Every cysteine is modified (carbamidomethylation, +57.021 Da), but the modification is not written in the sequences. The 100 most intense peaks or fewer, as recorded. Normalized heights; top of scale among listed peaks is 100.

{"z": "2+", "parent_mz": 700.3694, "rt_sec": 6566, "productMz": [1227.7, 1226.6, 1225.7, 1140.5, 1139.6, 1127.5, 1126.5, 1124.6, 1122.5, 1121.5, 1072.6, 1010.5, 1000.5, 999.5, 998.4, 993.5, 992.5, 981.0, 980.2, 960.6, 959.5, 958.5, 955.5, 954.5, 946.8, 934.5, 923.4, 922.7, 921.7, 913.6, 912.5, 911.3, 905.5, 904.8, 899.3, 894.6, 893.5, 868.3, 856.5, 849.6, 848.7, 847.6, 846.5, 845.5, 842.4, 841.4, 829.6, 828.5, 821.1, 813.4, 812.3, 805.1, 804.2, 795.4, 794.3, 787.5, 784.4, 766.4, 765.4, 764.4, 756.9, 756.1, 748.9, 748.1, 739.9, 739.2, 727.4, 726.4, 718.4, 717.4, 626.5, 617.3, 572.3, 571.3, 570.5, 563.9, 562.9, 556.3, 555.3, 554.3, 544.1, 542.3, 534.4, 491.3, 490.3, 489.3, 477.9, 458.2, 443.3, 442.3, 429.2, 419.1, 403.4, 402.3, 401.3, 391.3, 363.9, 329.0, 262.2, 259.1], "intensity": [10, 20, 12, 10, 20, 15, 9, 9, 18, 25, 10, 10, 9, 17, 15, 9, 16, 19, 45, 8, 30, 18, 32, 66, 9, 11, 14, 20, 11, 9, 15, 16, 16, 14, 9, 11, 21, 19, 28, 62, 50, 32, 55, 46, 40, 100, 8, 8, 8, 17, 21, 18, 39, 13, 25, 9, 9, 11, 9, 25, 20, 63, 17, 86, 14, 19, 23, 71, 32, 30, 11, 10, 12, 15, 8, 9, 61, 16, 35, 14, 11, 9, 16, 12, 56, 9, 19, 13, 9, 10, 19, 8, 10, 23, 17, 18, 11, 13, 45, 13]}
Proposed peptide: AEQLLQEWQVR
Chance of being right: 0.90
Modifications: none | Molecular formula: C62H98N18O19 | Monoisotopic mass: 1398.7256 Da | Precursor mass error: -0.9 ppm | Explained intensity: 11% | Cleavages seen: 8 of 10 | Taxon: Bdellovibrio bacteriovorus | Precursor neutral mass: 1398.724 Da | Residues the ladder does not order: A1-Q3
Annotation: 845.5 [y6]; 555.3 [b5]; 717.4 [y5]; 402.3 [y3]; 812.3 [b7]; 958.5 [y7]; 556.3 [b5 13C]; 998.4 [b8]; 329.0 [b3]; 1225.7 [b10]; 442.3 [b4]; 1126.5 [b9]

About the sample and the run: Protease: trypsin. Fragmentation technique: CID. The fragment scans are low resolution (about ±0.5 m/z).